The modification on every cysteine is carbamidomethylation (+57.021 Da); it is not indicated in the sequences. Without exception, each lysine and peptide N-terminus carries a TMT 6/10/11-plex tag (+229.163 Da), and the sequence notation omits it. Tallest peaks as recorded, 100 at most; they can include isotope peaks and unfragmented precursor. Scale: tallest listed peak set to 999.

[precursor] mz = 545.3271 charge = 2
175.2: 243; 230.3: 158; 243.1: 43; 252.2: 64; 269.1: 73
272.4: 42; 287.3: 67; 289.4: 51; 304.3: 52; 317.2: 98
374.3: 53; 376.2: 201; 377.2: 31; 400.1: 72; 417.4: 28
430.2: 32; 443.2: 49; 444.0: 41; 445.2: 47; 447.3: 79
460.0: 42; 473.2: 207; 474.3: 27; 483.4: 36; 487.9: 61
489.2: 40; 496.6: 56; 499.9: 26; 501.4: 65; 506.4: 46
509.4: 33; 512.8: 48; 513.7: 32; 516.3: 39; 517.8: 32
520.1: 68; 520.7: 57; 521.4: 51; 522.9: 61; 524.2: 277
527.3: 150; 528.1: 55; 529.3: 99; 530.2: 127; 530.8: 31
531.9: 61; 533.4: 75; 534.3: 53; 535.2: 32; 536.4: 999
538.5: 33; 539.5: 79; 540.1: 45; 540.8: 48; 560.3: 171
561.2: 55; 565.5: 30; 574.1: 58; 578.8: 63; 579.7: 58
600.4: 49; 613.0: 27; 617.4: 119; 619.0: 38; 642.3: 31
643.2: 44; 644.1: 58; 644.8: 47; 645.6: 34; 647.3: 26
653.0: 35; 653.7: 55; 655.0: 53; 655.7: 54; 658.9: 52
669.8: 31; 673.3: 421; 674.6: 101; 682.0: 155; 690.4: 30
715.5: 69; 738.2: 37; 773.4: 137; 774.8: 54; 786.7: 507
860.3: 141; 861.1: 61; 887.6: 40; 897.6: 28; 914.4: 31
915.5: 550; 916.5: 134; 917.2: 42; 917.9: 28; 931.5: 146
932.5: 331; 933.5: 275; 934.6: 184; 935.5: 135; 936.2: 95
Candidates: {"SGVSILER": 0.99}
Modifications: only the fixed ones; Elemental formula: C44[13C]4H85N12[15N]O15; Theoretical neutral mass: 1088.6393 Da; Share of listed intensity explained: 35%; Backbone bonds with an ion: 6 of 7; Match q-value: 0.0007; From protein: DnaJ homolog subfamily C member 16 (Dnajc16, Q80TN4); Protein positions: 443-450; Taxon: Mus musculus; Order not fixed by the main ion series: L6-E7
Fragment matches:
| m/z | ion |
|---|---|
| 536.4 | parent-H2O²⁺ |
| 915.5 | b7 |
| 673.3 | b5 |
| 175.2 | y1 |
| 473.2 | b3 |
| 560.3 | b4 |
| 773.4 | y7 |
| 916.5 | b7 13C |
| 530.2 | y4 |
| 617.4 | y5 |
| 317.2 | b1 |
| 561.2 | b4 13C |
| 374.3 | b2 |
| 897.6 | b7-H2O |
| 474.3 | b3 13C |

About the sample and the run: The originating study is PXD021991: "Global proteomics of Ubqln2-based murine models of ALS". The study covers Homo sapiens and Mus musculus. The digest was prepared with trypsin. Peptides were fragmented with CID. Expect fragment mass errors of up to 0.5 m/z.